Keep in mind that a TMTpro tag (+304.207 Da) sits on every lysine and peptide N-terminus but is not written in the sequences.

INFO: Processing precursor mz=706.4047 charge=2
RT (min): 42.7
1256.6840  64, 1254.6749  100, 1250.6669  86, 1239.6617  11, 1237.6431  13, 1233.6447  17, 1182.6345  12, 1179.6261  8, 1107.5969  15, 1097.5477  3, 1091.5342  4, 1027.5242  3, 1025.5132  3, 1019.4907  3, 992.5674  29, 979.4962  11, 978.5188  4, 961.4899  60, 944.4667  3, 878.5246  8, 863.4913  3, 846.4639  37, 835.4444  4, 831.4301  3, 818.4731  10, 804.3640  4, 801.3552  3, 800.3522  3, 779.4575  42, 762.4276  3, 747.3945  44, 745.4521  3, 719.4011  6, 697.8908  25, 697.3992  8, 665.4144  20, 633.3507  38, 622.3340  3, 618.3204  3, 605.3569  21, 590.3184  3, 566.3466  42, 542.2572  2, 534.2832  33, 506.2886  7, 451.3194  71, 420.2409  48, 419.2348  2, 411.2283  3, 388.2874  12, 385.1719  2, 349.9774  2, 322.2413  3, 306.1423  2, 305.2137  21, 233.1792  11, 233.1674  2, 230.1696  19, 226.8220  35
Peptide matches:
- DNVNVDK | 0.99
Chemical formula: C48[13C]14H104N12[15N]4O20; Intensity explained: 55%; Bonds covered: 6 of 6; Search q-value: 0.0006; Protein match: DNA gyrase subunit B (gyrB, Q6MRR8); Location: 485-491; Residues the ladder does not order: none
Explained peaks: 305.2137: tag ion, 420.2409: b1, 451.3194: y1, 506.2886: a2, 534.2832: b2, 566.3466: y2, 605.3569: a3, 633.3507: b3, 665.4144: y3, 697.3992: parent-H2O²⁺, 697.8908: parent-NH3²⁺, 719.4011: a4, 747.3945: b4, 762.4276: y4-NH3, 779.4575: y4, 818.4731: a5, 846.4639: b5, 878.5246: y5, 944.4667: b6-NH3, 961.4899: b6, 992.5674: y6

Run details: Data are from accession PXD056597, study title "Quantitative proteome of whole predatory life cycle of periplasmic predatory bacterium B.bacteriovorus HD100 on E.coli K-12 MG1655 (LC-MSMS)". This one is from Bdellovibrio bacteriovorus HD100. Digestion protease: trypsin. Spectra were acquired on Orbitrap Fusion Lumos.